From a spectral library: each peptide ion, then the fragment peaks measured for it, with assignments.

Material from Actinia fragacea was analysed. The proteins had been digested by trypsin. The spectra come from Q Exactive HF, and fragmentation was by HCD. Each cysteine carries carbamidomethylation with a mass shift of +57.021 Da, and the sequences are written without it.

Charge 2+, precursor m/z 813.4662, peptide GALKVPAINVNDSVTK
101.0716   0.024 "a2" / 128.6215   0.047 / 129.1027   0.667 "y1-H2O" / 130.0868   0.032 "y1-NH3" / 133.0433   0.065 /
136.0761   0.026 / 147.1130   0.075 "y1" / 183.1494   0.036 / 185.1653   0.364 / 190.0650   0.031 /
197.1290   0.025 "int. VP" / 201.0337   0.025 / 213.1601   0.145 / 218.0599   0.148 / 226.1191   0.093 /
228.1350   0.040 "int. IN" / 232.1121   0.037 / 242.1503   0.076 "b3" / 242.1868   0.156 "int. LK" / 248.1612   0.050 "y2" /
260.1070   0.034 / 260.1977   0.048 / 270.1814   0.049 / 287.2078   0.035 / 315.1128   0.023 /
317.1283   0.110 / 325.1873   0.027 / 339.2037   0.056 / 352.2356   0.024 "b4-H2O" / 370.2453   0.140 "b4" /
391.2376   0.039 / 402.2179   0.033 / 430.2124   0.037 "y8-NH3 2+" / 434.2599   0.035 "y4" / 441.3191   0.088 "a5" /
451.3035   0.169 "b5-H2O" / 469.3139   0.507 "b5" / 492.2843   0.053 / 495.2940   0.027 "int. PAINV" / 548.7374   0.025 /
563.3221   0.072 / 579.3106   0.037 "y11 2+" / 663.3306   0.050 "y6" / 678.3486   0.045 / 692.8936   0.023 "y13 2+" /
724.3632   0.051 / 762.4003   0.024 "y7" / 786.4270   0.077 / 807.3919   0.059 / 876.4429   0.068 "y8" /
892.4515   0.027 / 936.4339   0.078 / 970.5692   0.040 / 989.5178   0.032 "y9" / 1060.5671   0.030 "y10" /
1079.4365   0.023 / 1096.4657   0.230 / 1139.6079   0.035 "y11-H2O" / 1140.5912   0.053 "y11-NH3" / 1157.6160   1.000 "y11" /
1195.5337   0.112 / 1256.6857   0.151 "y12" / 1412.5840   0.153 / 1413.5876   0.173
Match confidence: 0.99